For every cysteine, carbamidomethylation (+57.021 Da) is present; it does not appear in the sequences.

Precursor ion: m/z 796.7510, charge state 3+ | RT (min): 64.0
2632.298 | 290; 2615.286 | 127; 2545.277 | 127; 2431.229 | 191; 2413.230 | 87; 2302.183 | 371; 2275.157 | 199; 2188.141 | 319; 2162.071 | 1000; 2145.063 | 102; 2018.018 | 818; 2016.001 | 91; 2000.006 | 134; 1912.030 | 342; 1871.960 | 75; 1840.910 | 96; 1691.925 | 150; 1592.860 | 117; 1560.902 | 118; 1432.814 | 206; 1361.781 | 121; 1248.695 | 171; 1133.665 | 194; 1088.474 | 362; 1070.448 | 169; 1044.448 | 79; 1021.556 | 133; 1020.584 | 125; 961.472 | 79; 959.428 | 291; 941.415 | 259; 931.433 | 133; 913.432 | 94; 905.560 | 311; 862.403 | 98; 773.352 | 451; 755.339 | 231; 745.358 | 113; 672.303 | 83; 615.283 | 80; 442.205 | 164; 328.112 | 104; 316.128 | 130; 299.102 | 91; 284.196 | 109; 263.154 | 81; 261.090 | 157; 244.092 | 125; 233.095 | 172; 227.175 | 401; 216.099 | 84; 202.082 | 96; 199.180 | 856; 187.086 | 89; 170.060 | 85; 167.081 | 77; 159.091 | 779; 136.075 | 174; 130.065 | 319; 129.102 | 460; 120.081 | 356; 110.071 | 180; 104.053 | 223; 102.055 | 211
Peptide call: ILGSPDDVLEFLKVYEKHSAQ (prob. 90%)
Modifications: none
Chemical formula: C109H170N26O34
Precursor mass error: -2.6 ppm
Explained intensity: 35%
Protein's organism: Homo sapiens
Neutral mass: 2387.231 Da
Fragment assignments:
2632.298 | 290 [?]; 2615.286 | 127 [?]; 2545.277 | 127 [?]; 2431.229 | 191 [?]; 2413.230 | 87 [?]; 2302.183 | 371 [?]; 2275.157 | 199 [y20]; 2188.141 | 319 [?]; 2162.071 | 1000 [y19]; 2145.063 | 102 [y19-NH3]; 2018.018 | 818 [y17]; 2016.001 | 91 [?]; 2000.006 | 134 [y17-H2O]; 1912.030 | 342 [?]; 1871.960 | 75 [?]; 1840.910 | 96 [?]; 1691.925 | 150 [?]; 1592.860 | 117 [?]; 1560.902 | 118 [?]; 1432.814 | 206 [?]; 1361.781 | 121 [?]; 1248.695 | 171 [?]; 1133.665 | 194 [?]; 1088.474 | 362 [?]; 1070.448 | 169 [?]; 1044.448 | 79 [?]; 1021.556 | 133 [?]; 1020.584 | 125 [?]; 961.472 | 79 [y8]; 959.428 | 291 [?]; 941.415 | 259 [?]; 931.433 | 133 [?]; 913.432 | 94 [?]; 905.560 | 311 [?]; 862.403 | 98 [y7]; 773.352 | 451 [?]; 755.339 | 231 [?]; 745.358 | 113 [?]; 672.303 | 83 [?]; 615.283 | 80 [?]; 442.205 | 164 [y4]; 328.112 | 104 [internal PDD]; 316.128 | 130 [?]; 299.102 | 91 [?]; 284.196 | 109 [b3]; 263.154 | 81 [?]; 261.090 | 157 [?]; 244.092 | 125 [?]; 233.095 | 172 [?]; 227.175 | 401 [b2]; 216.099 | 84 [?]; 202.082 | 96 [?]; 199.180 | 856 [a2]; 187.086 | 89 [?]; 170.060 | 85 [?]; 167.081 | 77 [?]; 159.091 | 779 [?]; 136.075 | 174 [imm. Y]; 130.065 | 319 [?]; 129.102 | 460 [?]; 120.081 | 356 [imm. F]; 110.071 | 180 [imm. H]; 104.053 | 223 [?]; 102.055 | 211 [imm. E]

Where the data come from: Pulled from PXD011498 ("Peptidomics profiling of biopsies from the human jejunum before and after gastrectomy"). In terms of species, the sample is from Homo sapiens. The peptides were measured without protease digestion. Acquisition instrument: Q Exactive.